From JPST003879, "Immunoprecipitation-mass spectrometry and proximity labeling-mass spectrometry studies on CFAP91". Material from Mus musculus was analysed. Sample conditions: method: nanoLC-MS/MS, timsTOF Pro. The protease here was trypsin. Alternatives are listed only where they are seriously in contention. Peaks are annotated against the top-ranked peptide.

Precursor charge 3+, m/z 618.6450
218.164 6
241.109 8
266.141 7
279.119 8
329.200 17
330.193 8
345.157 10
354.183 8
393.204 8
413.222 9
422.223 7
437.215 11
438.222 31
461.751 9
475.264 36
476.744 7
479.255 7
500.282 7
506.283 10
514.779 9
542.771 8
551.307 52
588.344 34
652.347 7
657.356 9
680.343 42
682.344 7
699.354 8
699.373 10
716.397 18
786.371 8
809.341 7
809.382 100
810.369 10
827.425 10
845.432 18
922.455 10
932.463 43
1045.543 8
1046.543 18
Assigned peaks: y5 at 588.34; b6 at 680.34; y6-NH3 at 699.37; y6 at 716.40; b7 at 809.38; b14-NH3²⁺ at 810.37; y7-H2O at 827.43; y7 at 845.43; b8 at 922.46; y8 at 932.46; y9 at 1045.54
Best hit: (cam)-HATALEELSEQLEQAK (less likely, 25%); else H(cam)ATALEELSEQLEQAK (less likely, 10%)